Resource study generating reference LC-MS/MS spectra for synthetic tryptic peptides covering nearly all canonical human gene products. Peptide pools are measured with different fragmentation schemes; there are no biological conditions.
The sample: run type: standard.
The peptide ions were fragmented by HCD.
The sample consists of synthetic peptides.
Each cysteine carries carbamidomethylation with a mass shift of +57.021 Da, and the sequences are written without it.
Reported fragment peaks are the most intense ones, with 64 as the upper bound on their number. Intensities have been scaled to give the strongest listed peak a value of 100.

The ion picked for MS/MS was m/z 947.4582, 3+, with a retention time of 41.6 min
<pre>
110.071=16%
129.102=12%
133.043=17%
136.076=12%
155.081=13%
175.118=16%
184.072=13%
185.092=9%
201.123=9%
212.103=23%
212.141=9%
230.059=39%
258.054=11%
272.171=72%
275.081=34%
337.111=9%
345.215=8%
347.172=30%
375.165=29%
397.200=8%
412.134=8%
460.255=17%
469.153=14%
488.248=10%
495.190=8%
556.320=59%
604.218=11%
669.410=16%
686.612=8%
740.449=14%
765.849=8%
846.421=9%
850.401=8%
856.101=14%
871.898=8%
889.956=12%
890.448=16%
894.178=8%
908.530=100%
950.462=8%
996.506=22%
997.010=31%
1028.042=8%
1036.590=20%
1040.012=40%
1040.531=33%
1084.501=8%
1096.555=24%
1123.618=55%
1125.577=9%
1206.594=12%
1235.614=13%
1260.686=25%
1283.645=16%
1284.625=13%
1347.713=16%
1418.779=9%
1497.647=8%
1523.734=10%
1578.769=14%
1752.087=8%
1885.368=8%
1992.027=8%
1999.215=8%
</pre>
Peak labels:
- 175.118: y(1) +R
- 556.320: y(5)
- 669.410: y(6) +L
- 740.449: y(7) +A
- 908.530: y(9) +PA
- 1036.590: y(10) +Q
- 1123.618: y(11) +S
- 1260.686: y(12) +H
- 1347.713: y(13) +S
- 1578.769: y(15) +CA
- 846.421: y(16)(2+) +L
- 889.956: y(17)(2+) +S
- 1992.027: y(20) +GGV
- 996.506: y(20)(2+)
- 1040.012: y(21)(2+) +S
- 1096.555: y(22)(2+) +L
- 1206.594: y(24)(2+) +GY
- 1283.645: y(26)(2+) +PG
- 856.101: y(26)(3+)
- 275.081: b(2) +CN
- 258.054: b(2)-NH3
- 412.134: b(4)-NH3
- 469.153: b(5)-NH3
- 133.043: a(1)
- 155.081: internal PG
- 201.123: internal LS
- 212.103: internal NP
- 375.165: internal PGGY
- 488.248: internal PGGYL
- 110.071: Imm-H
- 136.076: Imm-Y
- 997.010: y(20)(2+) isotope
Potential peptides:
1) CNPGGYLSGGVSLCASHSQPAALPNLGR, probability 0.99
Mods: only the fixed ones
Formula: C119H190N38O39S2
Precursor error: +1.2 ppm
Bonds covered: 17 of 27